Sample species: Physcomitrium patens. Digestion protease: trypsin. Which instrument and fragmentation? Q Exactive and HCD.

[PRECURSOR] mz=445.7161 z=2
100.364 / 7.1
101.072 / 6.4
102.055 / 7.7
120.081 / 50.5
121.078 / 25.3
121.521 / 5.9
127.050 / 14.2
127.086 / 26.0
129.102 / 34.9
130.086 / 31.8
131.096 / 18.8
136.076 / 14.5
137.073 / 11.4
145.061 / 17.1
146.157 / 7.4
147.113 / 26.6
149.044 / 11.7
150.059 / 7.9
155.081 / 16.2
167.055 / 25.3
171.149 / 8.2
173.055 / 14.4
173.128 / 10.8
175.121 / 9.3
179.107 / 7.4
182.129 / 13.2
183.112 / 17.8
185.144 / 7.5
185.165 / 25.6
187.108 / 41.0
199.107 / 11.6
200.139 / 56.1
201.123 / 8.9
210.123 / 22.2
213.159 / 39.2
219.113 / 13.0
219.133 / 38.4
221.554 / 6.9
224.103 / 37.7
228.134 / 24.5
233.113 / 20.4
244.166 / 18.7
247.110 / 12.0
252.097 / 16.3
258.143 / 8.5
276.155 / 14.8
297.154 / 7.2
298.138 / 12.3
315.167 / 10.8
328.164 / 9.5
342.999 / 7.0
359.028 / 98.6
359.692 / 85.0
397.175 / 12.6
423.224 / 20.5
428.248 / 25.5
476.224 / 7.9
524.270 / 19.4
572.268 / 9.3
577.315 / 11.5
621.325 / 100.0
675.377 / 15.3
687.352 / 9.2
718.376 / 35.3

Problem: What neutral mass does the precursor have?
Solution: Evaluating 2 × (m/z − 1.00728) gives 889.418 Da.

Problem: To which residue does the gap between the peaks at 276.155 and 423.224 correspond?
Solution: The residue matching the gap of 147.069 is phenylalanine (F), residue mass 147.068.

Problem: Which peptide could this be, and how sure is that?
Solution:
1. DGPPTFEK (prob. 99%)

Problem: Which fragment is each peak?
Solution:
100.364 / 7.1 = ?
101.072 / 6.4 = ?
102.055 / 7.7 = imm E
120.081 / 50.5 = imm F
121.078 / 25.3 = ?
121.521 / 5.9 = ?
127.050 / 14.2 = ?
127.086 / 26.0 = ?
129.102 / 34.9 = y1-H2O
130.086 / 31.8 = y1-NH3
131.096 / 18.8 = ?
136.076 / 14.5 = ?
137.073 / 11.4 = ?
145.061 / 17.1 = a2
146.157 / 7.4 = ?
147.113 / 26.6 = y1
149.044 / 11.7 = ?
150.059 / 7.9 = ?
155.081 / 16.2 = ?
167.055 / 25.3 = ?
171.149 / 8.2 = ?
173.055 / 14.4 = b2
173.128 / 10.8 = ?
175.121 / 9.3 = ?
179.107 / 7.4 = ?
182.129 / 13.2 = ?
183.112 / 17.8 = ?
185.144 / 7.5 = ?
185.165 / 25.6 = ?
187.108 / 41.0 = ?
199.107 / 11.6 = ?
200.139 / 56.1 = ?
201.123 / 8.9 = ?
210.123 / 22.2 = ?
213.159 / 39.2 = ?
219.113 / 13.0 = ?
219.133 / 38.4 = ?
221.554 / 6.9 = ?
224.103 / 37.7 = ?
228.134 / 24.5 = ?
233.113 / 20.4 = ?
244.166 / 18.7 = ?
247.110 / 12.0 = ?
252.097 / 16.3 = b3-H2O
258.143 / 8.5 = y2-H2O
276.155 / 14.8 = y2
297.154 / 7.2 = ?
298.138 / 12.3 = ?
315.167 / 10.8 = ?
328.164 / 9.5 = ?
342.999 / 7.0 = ?
359.028 / 98.6 = ?
359.692 / 85.0 = y6++
397.175 / 12.6 = ?
423.224 / 20.5 = y3
428.248 / 25.5 = ?
476.224 / 7.9 = ?
524.270 / 19.4 = y4
572.268 / 9.3 = internal PPTFE
577.315 / 11.5 = ?
621.325 / 100.0 = y5
675.377 / 15.3 = ?
687.352 / 9.2 = ?
718.376 / 35.3 = y6

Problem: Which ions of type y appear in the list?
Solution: y1, y2, y3, y4, y5 and y6.

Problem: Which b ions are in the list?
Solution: b2.

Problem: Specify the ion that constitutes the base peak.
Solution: That peak, m/z 621.325, is y5: the last 5 residues (PTFEK), charge 1+.

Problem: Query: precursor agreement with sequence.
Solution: That is an error of -0.6 ppm, since the calculated m/z is 445.7164.